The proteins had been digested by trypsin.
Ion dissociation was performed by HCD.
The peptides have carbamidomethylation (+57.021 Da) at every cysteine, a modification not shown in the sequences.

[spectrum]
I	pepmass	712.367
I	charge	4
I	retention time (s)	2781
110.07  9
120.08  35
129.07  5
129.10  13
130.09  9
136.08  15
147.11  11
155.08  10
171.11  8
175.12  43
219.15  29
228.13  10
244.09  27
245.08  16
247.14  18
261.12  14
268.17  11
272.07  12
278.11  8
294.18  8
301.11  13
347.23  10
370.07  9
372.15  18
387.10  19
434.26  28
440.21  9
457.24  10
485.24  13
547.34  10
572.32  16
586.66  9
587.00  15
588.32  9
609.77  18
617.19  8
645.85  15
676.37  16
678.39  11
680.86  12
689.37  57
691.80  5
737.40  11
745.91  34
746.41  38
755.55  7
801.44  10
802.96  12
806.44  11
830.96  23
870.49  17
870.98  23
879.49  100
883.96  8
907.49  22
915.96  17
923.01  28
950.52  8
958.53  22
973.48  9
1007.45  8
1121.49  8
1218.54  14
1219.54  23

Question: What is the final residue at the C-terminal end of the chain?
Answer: R (arginine).

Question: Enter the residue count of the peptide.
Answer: Residues: 29.

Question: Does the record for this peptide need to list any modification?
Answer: No, there is none to report.

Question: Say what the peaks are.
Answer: y1 at 175.12, y3+++ at 130.09, y11++ at 572.32, y12++ at 645.85, y13++ at 689.37, y14++ at 745.91, y16++ at 830.96, y17++ at 879.49, y17+++ at 586.66, y18++ at 923.01, y19++ at 958.53, b2 at 129.07, b3 at 244.09, b4 at 372.15, b5 at 485.24, y13-NH3++ at 680.86, y14-NH3++ at 737.40, y17-H2O++ at 870.49, y17-NH3++ at 870.98, a5 at 457.24, int PG at 155.08, int LG at 171.11, int PGL at 268.17, int GDQ at 301.11, imm F at 120.08, y17+++ isotope at 587.00, y14++ isotope at 746.41

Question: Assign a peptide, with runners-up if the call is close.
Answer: AGDQLGSSSQASPGLLSFSVASASRPGRR
Estimated confidence: firm, 99%
Also possible: n/a

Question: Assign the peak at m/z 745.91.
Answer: m/z 745.91 is identified as y14++, representing the last 14 residues (LSFSVASASRPGRR), charge 2+.

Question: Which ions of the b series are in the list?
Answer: b2, b3, b4 and b5.